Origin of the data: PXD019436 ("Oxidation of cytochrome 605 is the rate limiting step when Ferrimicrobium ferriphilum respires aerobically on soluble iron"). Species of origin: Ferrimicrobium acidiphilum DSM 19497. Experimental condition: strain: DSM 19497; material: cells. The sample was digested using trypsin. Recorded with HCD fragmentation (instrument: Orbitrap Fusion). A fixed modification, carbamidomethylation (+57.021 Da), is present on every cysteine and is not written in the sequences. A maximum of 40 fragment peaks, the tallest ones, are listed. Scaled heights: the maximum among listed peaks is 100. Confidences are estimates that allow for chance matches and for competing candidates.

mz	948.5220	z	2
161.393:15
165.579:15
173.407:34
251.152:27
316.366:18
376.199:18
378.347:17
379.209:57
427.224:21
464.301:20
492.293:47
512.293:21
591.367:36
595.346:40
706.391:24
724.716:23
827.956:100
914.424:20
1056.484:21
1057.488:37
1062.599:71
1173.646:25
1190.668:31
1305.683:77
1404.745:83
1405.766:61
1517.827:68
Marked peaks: 595.346 = y5, 1062.599 = y9, 1190.668 = y10 +Q, 1305.683 = y11 +D, 1404.745 = y12 +V, 1517.827 = y13 +L, 827.956 = y14++ +H, 379.209 = b3 +LQH, 492.293 = b4 +L, 591.367 = b5 +V, 706.391 = b6 +D, 1173.646 = y10-NH3, 464.301 = a4, 251.152 = int HL
Match: LQHLVDQPAWITSFLK (high)
Modifications: none
Precursor error: -0.6 ppm
Matched intensity: 69%
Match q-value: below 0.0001
Protein: Periplasmic oligopeptide-binding protein (oppA, A0A0D8FXN5)
Residues: 375-390
Measured neutral mass: 1895.029 Da
Order taken from the database: L1-Q2, P8-I11, T12-K16